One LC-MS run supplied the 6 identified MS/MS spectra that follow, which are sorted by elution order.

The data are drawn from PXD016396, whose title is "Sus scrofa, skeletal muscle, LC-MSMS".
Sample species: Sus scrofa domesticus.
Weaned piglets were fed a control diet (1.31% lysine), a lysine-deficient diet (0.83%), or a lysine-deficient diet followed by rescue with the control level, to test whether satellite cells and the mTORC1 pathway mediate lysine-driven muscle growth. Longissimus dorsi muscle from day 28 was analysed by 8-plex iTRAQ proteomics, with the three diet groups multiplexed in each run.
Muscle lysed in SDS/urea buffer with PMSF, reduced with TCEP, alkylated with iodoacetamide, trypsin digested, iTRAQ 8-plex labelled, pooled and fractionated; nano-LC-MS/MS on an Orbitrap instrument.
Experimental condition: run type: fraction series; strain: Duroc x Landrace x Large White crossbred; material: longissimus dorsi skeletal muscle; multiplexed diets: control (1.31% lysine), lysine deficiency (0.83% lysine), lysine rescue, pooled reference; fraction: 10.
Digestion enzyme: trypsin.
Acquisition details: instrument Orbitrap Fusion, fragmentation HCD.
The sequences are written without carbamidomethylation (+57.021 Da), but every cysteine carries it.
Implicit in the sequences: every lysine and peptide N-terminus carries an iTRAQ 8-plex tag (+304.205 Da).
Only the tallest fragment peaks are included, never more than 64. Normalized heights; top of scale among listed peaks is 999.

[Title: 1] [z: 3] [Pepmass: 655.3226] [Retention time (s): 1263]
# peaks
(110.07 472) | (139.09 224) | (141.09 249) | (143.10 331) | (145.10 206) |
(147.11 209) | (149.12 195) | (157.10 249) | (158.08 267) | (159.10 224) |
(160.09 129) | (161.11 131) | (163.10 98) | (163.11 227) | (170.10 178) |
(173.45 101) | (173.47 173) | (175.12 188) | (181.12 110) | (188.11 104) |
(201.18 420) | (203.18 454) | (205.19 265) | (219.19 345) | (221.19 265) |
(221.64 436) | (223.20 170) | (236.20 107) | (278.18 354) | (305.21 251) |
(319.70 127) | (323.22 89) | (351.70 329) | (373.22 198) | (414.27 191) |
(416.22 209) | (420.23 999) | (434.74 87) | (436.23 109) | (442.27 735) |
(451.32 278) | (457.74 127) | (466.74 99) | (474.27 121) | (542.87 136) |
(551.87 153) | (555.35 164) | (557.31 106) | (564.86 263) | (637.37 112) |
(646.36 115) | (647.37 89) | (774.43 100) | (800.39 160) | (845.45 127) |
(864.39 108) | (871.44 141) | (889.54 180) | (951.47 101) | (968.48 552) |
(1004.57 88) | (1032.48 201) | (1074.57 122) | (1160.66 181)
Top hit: HLM[+15.9949]ETPANEM[+15.9949]TPTR
Confidence: 0.99
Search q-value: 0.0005
Ions assigned:
442.27 → b1
968.48 → y9-CH4SO
110.07 → H immonium
221.64 → b1²⁺
278.18 → b2²⁺
351.70 → b3²⁺
305.21 → cleaved tag
416.22 → b4²⁺
1032.48 → y9
373.22 → y3
414.27 → a1
175.12 → y1
555.35 → b2
457.74 → b5-H2O²⁺
474.27 → y4
864.39 → y7
466.74 → b5²⁺

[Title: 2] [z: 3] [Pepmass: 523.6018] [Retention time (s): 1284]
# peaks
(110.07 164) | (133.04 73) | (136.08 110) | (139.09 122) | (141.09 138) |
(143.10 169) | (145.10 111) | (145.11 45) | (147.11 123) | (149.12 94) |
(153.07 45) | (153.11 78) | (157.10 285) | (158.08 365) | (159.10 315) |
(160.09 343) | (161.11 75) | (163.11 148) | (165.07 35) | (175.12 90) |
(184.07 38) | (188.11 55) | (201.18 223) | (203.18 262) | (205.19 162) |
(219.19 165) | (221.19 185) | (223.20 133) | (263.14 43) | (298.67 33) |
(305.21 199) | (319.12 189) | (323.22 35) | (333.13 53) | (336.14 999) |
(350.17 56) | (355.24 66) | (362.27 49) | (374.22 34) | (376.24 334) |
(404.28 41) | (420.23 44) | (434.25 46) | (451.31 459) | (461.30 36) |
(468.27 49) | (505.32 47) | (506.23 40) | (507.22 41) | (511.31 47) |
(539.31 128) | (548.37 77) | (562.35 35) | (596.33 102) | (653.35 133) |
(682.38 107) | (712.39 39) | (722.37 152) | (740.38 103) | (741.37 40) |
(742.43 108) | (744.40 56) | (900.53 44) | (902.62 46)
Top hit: AYGGSM[+15.9949]CAK
Confidence: 0.99
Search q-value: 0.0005
Ions assigned:
451.31 → y1
376.24 → b1
305.21 → cleaved tag
722.37 → b5-H2O
653.35 → b4
539.31 → b2
136.08 → Y immonium
682.38 → y3
740.38 → b5
596.33 → b3
133.04 → C(cam) immonium
511.31 → a2
712.39 → a5

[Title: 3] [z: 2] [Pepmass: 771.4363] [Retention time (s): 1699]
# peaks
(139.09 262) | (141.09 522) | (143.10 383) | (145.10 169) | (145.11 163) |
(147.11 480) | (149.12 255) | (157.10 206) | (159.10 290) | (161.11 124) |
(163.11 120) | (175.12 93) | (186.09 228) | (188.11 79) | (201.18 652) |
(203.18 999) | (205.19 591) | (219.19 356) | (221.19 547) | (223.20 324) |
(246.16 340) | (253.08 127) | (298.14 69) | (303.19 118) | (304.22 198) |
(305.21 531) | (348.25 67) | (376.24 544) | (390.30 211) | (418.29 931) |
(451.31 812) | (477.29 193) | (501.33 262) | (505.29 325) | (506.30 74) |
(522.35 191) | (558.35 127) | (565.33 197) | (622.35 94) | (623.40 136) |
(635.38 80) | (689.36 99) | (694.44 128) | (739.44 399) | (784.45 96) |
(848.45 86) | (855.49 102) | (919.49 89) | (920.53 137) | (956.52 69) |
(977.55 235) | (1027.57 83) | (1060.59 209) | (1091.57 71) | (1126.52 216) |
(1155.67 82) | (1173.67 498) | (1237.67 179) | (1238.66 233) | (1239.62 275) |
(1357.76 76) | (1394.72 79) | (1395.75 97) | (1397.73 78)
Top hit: LM[+15.9949]GPEATAK
Confidence: 0.99
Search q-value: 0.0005
Ions assigned:
418.29 → b1
451.31 → y1
739.44 → precursor-CH4SO²⁺
501.33 → b2-CH4SO
977.55 → y7
390.30 → a1
1060.59 → y8-CH4SO
565.33 → b2
522.35 → y2
920.53 → y6
623.40 → y3
694.44 → y4
558.35 → b3-CH4SO
855.49 → b6-CH4SO
784.45 → b5-CH4SO
622.35 → b3
919.49 → b6
848.45 → b5
1027.57 → b8-CH4SO
1091.57 → b8
298.14 → internal PEA

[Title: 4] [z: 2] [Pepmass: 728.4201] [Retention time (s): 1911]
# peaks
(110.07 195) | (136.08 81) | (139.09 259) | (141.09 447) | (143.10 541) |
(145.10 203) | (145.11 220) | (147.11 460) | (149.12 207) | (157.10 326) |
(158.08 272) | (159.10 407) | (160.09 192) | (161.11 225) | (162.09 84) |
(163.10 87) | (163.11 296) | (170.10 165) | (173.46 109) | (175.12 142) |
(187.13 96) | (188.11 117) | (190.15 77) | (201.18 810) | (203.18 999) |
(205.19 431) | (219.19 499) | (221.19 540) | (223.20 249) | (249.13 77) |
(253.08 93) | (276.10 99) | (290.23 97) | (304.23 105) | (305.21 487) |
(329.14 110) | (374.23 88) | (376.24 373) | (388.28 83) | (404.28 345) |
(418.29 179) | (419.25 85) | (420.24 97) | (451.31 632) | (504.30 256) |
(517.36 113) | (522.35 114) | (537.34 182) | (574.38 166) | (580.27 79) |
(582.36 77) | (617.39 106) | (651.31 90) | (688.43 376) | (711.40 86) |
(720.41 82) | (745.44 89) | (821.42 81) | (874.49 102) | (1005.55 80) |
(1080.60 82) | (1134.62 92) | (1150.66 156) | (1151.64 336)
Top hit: AQIQEMK
Confidence: 0.90
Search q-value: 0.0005
Ions assigned:
451.31 → y1
376.24 → b1
504.30 → b2
617.39 → b3
874.49 → b5
420.24 → y4²⁺
745.44 → b4
711.40 → y3
1080.60 → y6
1005.55 → b6
582.36 → y2

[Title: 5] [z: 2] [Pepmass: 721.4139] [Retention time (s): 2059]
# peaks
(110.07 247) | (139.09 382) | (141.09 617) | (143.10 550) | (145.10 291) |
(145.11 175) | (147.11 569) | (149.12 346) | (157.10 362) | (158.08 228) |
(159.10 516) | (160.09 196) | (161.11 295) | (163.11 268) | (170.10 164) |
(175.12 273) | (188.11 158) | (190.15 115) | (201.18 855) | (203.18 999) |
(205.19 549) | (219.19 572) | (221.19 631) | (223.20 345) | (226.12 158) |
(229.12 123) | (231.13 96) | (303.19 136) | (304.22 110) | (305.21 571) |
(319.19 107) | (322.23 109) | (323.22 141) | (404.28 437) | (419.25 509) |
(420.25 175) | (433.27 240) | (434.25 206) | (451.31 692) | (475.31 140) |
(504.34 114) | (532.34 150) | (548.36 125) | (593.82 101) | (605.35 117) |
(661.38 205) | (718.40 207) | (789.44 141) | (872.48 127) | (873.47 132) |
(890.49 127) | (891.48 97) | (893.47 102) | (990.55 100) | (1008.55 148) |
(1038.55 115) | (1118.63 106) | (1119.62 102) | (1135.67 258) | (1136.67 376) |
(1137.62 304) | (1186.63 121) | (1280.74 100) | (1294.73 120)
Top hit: VAQDLCK
Confidence: 0.90
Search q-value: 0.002
Ions assigned:
451.31 → y1
305.21 → cleaved tag
404.28 → b1
718.40 → b4
475.31 → b2
1038.55 → y6

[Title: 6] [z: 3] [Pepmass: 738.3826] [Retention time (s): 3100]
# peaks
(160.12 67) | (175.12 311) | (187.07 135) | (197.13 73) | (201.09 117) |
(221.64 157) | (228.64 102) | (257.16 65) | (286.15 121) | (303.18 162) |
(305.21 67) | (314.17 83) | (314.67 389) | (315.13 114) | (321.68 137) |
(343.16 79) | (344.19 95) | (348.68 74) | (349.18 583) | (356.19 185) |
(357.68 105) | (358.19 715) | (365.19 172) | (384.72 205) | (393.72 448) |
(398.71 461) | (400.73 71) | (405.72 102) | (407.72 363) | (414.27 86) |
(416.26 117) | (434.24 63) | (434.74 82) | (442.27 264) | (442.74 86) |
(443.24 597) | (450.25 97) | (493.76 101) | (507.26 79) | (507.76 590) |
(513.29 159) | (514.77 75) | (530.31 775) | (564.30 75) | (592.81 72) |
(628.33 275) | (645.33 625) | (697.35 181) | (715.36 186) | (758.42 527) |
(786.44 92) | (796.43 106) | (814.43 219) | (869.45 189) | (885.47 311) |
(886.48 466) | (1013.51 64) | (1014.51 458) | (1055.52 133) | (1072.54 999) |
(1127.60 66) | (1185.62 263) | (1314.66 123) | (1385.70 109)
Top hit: GHEGGIACLWWEPIQR
Confidence: 0.85
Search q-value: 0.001
Ions assigned:
507.76 → y7²⁺
1014.51 → y7
314.67 → b3²⁺
175.12 → y1
628.33 → b3
303.18 → y2
321.68 → y5²⁺
286.15 → y2-NH3
416.26 → y3
1385.70 → b10
405.72 → y6-H2O²⁺
564.30 → y8²⁺
1127.60 → y8